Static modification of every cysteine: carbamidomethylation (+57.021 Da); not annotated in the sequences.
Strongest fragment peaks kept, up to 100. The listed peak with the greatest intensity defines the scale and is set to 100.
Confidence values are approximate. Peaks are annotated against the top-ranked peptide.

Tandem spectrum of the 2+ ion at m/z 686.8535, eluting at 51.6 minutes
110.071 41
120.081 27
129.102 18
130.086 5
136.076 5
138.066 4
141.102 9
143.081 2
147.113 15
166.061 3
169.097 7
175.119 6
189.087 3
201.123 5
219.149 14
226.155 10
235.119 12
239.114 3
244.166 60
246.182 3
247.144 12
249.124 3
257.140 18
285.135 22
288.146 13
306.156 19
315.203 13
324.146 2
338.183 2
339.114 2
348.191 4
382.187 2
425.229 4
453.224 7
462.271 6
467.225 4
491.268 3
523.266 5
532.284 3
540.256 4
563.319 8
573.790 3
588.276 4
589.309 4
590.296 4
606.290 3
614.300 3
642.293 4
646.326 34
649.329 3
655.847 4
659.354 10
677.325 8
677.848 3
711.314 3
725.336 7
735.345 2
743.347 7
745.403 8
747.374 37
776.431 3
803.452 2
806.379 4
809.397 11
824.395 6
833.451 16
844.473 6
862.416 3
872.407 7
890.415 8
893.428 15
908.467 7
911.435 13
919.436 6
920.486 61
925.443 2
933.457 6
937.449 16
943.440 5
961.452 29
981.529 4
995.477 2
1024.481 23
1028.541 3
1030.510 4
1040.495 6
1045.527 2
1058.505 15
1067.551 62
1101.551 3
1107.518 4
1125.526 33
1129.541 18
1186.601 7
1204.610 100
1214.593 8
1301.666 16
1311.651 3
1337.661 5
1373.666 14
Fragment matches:
y1: 147.113
y2: 244.166
y3: 315.203
y4: 462.271
y5: 563.319
y8: 776.431
y9: 833.451
y10: 920.486
y11: 1067.551
y12: 1204.610
y13: 1301.666
b2: 169.097
b3: 306.156
b4: 453.224
b5: 540.256
b8: 711.314
b10: 911.435
b11: 1058.505
b12: 1129.541
y1-18: 129.102
y1-17: 130.086
y2-18: 226.155
y12-18: 1186.601
b3-18: 288.146
b10-18: 893.428
b11-18: 1040.495
a2: 141.102
a4: 425.229
a11: 1030.510
a12: 1101.551
parent-18^2+: 677.848
internal-VT: 201.123
internal-PH: 235.119
internal-TF: 249.124
internal-HF-28: 257.140
internal-HF: 285.135
internal-VTF: 348.191
internal-PHF: 382.187
imm(H): 110.071
imm(F): 120.081
ID: APHFSGGGVTFAPK, very strong, 99%
PTMs: none; Theoretical neutral mass: 1371.6935 Da; Mass error: -0.8 ppm; Precursor neutral mass: 1371.692 Da; Stretches of unproven order: none

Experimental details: Peptides were generated by digestion with trypsin. Mass spectrometer: Orbitrap Exploris 480.